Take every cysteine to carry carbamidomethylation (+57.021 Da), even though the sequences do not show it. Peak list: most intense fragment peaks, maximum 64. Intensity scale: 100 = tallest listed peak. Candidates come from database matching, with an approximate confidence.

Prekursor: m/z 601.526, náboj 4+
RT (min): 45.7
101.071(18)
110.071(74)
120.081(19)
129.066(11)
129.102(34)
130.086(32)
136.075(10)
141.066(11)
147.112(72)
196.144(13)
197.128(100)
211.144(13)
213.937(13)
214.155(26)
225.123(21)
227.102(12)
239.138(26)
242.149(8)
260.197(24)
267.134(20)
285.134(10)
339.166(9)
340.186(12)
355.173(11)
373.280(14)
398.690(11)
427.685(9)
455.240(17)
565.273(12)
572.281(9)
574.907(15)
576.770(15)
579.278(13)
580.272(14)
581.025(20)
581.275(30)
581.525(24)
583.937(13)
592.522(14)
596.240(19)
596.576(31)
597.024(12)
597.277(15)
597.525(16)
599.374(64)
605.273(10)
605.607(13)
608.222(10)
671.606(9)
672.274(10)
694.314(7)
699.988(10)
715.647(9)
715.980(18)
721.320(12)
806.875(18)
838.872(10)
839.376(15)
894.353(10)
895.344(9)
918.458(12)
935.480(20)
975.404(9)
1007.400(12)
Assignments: {"147.112": "y1 +K", "260.197": "y2 +I", "373.280": "y3 +L", "599.374": "y5 +PE", "918.458": "y8 +GM[+15.9949]D", "838.872": "y14^2", "605.273": "y15^3 +H", "721.320": "y18^3 +NSF", "242.149": "b2 +QL", "129.102": "y1-H2O", "130.086": "y1-NH3", "806.875": "y14-CH4SO^2", "225.123": "b2-NH3", "339.166": "b3-NH3", "572.281": "b5-H2O", "355.173": "b6-H2O^2", "398.690": "b7-H2O^2", "894.353": "b15-NH3^2", "1007.400": "b17-NH3^2", "101.071": "a1", "214.155": "a2", "597.024": "p-H2O^4", "227.102": "int PE", "285.134": "int FH", "340.186": "int PEL", "110.071": "immonium H", "120.081": "immonium F", "597.277": "p-H2O^4 M+1", "597.525": "p-H2O^4 M+2", "605.607": "y15^3 M+1", "839.376": "y14^2 M+1"}
Top hit: QLNSFHSVM[+15.9949]CQHGM[+15.9949]DPELIK (prob. 0.90)
PTMs: oxidation on M9 and oxidation on M14; Elemental formula: C101H159N29O33S3; Share of listed intensity explained: 52%; Backbone bonds with an ion: 8 of 19; Species: Mus musculus; Neutral mass: 2402.075 Da; Residues whose order the peaks leave open: Q1-L2, N3-F5, S7-H12, G13-D15, P16-E17

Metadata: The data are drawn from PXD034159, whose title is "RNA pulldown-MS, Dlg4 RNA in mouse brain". The biological material was derived from Mus musculus. The digestion used trypsin. Measurements were performed with Q Exactive HF as the instrument.